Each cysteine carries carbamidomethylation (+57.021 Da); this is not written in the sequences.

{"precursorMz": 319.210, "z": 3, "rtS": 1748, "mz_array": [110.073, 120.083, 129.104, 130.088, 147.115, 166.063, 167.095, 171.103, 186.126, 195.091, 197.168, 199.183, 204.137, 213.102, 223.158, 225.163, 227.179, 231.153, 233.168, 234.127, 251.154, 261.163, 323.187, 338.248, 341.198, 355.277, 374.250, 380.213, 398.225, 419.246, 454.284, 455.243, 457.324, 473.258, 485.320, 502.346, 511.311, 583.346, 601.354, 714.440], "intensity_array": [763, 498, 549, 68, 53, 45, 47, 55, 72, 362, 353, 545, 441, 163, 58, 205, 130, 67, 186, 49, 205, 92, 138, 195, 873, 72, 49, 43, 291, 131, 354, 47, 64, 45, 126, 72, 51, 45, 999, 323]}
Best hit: KIIFLHGK
Confidence in the match: very high, 99%
Not ruled out: none
Chemical formula: C47H78N12O9
Calculated monoisotopic mass: 954.6015 Da
Backbone bonds with an ion: 6 of 7
Protein's organism: Homo sapiens
Neutral mass: 954.608 Da
Fragment annotation:
* 110.073 = Imm-H
* 120.083 = Imm-F
* 129.104 = y1-H2O
* 130.088 = y1-NH3
* 147.115 = y1
* 167.095 = int HG-CO
* 171.103 = y3^2
* 186.126 = y2-H2O
* 195.091 = int HG
* 199.183 = int II-CO
* 204.137 = y2
* 223.158 = int LH-CO
* 225.163 = b2-NH3
* 227.179 = int II
* 233.168 = int IF-CO
* 251.154 = int LH
* 261.163 = int IF
* 323.187 = y3-H2O
* 338.248 = b3-NH3
* 341.198 = y3
* 355.277 = b3
* 374.250 = int IIF
* 398.225 = int FLH
* 454.284 = y4
* 485.320 = b4-NH3
* 502.346 = b4
* 511.311 = int IFLH
* 601.354 = y5
* 714.440 = y6

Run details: Sample species: Homo sapiens. Ion dissociation was performed by HCD.